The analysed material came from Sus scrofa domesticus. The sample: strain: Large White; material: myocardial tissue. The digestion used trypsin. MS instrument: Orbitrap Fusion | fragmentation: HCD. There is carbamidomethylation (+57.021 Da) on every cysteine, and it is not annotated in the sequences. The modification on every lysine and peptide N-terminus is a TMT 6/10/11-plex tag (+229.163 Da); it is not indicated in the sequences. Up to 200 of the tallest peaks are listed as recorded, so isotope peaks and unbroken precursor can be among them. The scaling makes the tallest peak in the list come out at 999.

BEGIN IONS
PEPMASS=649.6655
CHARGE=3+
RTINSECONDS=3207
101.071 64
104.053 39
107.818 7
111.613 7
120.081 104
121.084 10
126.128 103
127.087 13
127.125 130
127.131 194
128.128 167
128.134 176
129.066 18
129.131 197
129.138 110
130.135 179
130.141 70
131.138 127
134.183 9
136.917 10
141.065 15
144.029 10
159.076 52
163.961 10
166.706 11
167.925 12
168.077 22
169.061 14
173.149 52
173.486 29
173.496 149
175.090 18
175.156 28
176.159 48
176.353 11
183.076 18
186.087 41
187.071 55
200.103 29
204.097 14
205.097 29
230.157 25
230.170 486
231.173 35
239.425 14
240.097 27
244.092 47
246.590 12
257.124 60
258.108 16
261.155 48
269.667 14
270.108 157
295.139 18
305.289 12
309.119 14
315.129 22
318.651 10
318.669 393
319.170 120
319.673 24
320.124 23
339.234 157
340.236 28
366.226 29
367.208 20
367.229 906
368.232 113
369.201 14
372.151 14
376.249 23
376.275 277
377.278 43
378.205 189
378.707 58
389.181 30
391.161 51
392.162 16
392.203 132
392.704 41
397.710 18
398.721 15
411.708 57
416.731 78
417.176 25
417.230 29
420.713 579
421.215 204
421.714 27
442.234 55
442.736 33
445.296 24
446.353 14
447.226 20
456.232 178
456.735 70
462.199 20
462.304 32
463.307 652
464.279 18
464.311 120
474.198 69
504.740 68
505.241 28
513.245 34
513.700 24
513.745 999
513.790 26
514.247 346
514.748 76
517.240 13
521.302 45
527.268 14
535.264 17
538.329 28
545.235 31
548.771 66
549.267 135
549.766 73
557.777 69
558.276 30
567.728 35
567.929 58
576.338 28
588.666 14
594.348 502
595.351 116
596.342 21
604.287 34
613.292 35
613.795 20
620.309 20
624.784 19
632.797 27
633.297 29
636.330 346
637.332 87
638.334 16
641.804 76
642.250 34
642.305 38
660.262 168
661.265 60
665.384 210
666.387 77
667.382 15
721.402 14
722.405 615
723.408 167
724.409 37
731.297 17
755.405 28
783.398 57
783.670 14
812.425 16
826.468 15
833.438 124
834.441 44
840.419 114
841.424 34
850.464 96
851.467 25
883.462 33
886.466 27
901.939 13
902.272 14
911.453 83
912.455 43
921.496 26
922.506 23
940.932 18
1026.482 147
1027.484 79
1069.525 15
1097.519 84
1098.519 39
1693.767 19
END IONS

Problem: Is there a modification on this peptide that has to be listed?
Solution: Nope.

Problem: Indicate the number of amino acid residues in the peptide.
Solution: The peptide has 15 residues.

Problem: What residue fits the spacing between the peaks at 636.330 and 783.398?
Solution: With a residue mass of 147.068, phenylalanine (F) matches the gap of 147.068.

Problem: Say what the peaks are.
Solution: y1 376.275 | y2 463.307 | y3 594.348 | y4 665.384 | y5 722.405 | y6 850.464 | y7 921.496 | b1 367.229 | b2 464.279 | b3 521.302 | b3++ 261.155 | b4 636.330 | b4++ 318.669 | b5 783.398 | b5++ 392.203 | b6 840.419 | b6++ 420.713 | b7 911.453 | b7++ 456.232 | b8 1026.482 | b8++ 513.745 | b9 1097.519 | b9++ 549.267 | b10++ 613.292 | b11++ 641.804 | y2-H2O 445.296 | y3-H2O 576.338 | y6-NH3 833.438 | y6-H2O++ 416.731 | b6-H2O++ 411.708 | b7-H2O++ 447.226 | b8-H2O++ 504.740 | b10-H2O++ 604.287 | b11-H2O++ 632.797 | b11-NH3++ 633.297 | a1 339.234 | a5 755.405 | a6 812.425 | a7 883.462 | a9 1069.525 | GA internal 129.066 | AD-CO internal 159.076 | QG internal 186.087 | AD internal 187.071 | AQ internal 200.103 | FG internal 205.097 | GAD internal 244.092 | AQG internal 257.124 | ADA internal 258.108 | PGD internal 270.108 | DAQ internal 315.129 | GDF internal 320.124 | DAQG internal 372.151 | DFGA internal 391.161 | PGDF internal 417.176 | PGDFG internal 474.198 | PGDFGA internal 545.235 | imm. Q 101.071 | imm. M 104.053 | imm. F 120.081 | whole tag 230.170 | tag reporter 126.128 | tag reporter 127.125 | tag reporter 127.131 | tag reporter 128.128 | tag reporter 128.134 | tag reporter 129.131 | tag reporter 129.138 | tag reporter 130.135 | tag reporter 130.141 | tag reporter 131.138 | imm. F M+1 121.084 | whole tag M+1 231.173 | b4++ M+1 319.170 | b4++ M+2 319.673 | a1 M+1 340.236 | b1 M+1 368.232 | y1 M+1 377.278 | DFGA internal M+1 392.162 | b5++ M+1 392.704 | y6-H2O++ M+1 417.230 | b6++ M+1 421.215 | b6++ M+2 421.714 | b7++ M+1 456.735 | y2 M+1 464.311 | b8-H2O++ M+1 505.241 | b8++ M+1 514.247 | b8++ M+2 514.748 | b9++ M+1 549.766 | y3 M+1 595.351 | b10++ M+1 613.795 | b4 M+1 637.332 | b4 M+2 638.334 | b11++ M+1 642.305 | y4 M+1 666.387 | y5 M+1 723.408 | y5 M+2 724.409 | y6-NH3 M+1 834.441 | b6 M+1 841.424 | y6 M+1 851.467 | b7 M+1 912.455 | y7 M+1 922.506 | b8 M+1 1027.484 | b9 M+1 1098.519

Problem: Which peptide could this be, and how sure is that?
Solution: HPGDFGADAQGAMSK
Confidence: confident

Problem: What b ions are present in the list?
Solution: b1, b2, b3, b4, b5, b6, b7, b8, b9, b10 and b11.

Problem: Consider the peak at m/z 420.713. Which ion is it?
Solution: The peak at m/z 420.713 belongs to b6++, i.e. the first 6 residues (HPGDFG), charge 2+.

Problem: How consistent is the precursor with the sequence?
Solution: Taking 649.6647 as the calculated m/z, the error equals +1.3 ppm.

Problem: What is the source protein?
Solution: Myoglobin (MB, P02189), residues 120 to 134 (shared; other genes: 4).